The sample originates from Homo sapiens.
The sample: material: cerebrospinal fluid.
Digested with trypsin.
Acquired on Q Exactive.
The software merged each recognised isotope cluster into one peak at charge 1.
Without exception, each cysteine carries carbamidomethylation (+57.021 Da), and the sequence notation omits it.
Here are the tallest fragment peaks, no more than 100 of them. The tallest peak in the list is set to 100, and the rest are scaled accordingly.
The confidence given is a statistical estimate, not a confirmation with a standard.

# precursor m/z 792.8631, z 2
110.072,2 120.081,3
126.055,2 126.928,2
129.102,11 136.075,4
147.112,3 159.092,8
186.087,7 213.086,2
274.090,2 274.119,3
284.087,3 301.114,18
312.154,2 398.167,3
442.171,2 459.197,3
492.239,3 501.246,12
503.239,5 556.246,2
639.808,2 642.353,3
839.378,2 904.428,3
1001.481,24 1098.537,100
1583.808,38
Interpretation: GQDWPPGSGSLPCAR
Match probability: 90%
Precursor error: -2.2 ppm
Intensity explained: 66%
Backbone bonds with an ion: 6 of 14
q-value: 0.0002
Organism: Homo sapiens
Neutral mass: 1583.712 Da
Residues whose order the peaks leave open: G1-Q2, G7-L11, P12-R15
Fragment matches: imm. W (159.092), b2 (186.087), b3-NH3 (284.087), b3 (301.114), y10-H2O²⁺ (492.239), y10²⁺ (501.246), y4 (503.239), y9 (904.428), y10 (1001.481), y11 (1098.537)